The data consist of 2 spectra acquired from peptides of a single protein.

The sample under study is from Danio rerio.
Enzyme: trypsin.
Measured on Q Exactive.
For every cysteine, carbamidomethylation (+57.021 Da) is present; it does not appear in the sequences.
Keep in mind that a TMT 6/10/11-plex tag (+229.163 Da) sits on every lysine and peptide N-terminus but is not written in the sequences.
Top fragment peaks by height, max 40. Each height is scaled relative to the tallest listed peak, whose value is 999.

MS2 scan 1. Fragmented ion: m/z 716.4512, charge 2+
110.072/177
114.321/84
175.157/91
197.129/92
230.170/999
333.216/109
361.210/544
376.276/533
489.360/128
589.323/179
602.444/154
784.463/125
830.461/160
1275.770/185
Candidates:
* MVEQLLLK (confident)
What each peak is:
cleaved tag: 230.17
a_1+: 333.22
b_1+: 361.21
y_1+: 376.28
y_2+: 489.36
b_3+: 589.32
y_3+: 602.44
b_5+: 830.46

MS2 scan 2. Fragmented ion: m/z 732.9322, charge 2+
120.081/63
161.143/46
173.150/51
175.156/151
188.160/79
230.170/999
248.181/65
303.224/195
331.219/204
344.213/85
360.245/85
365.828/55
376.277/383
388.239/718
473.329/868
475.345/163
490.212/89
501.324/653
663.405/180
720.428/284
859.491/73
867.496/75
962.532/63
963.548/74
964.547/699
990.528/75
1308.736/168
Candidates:
* TGLPFGGMVK (confident)
What each peak is:
F immonium: 120.08
cleaved tag: 230.17
a_1+: 303.22
b_1+: 331.22
a_2+: 360.25
y_1+: 376.28
b_2+: 388.24
a_3+: 473.33
y_2+: 475.35
internal-PFGGM: 490.21
b_3+: 501.32
y_4+: 663.41
y_5+: 720.43
b_7+: 859.49
y_6+: 867.50
a_8+: 962.53
y_7+: 964.55
b_8+: 990.53

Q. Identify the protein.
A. Anion exchange protein (slc4a1a, Q7ZZJ7).

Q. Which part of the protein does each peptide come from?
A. MVEQLLLK (150-157), TGLPFGGMVK (359-368).

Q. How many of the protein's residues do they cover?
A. covered=18; length=905 residues; coverage=2%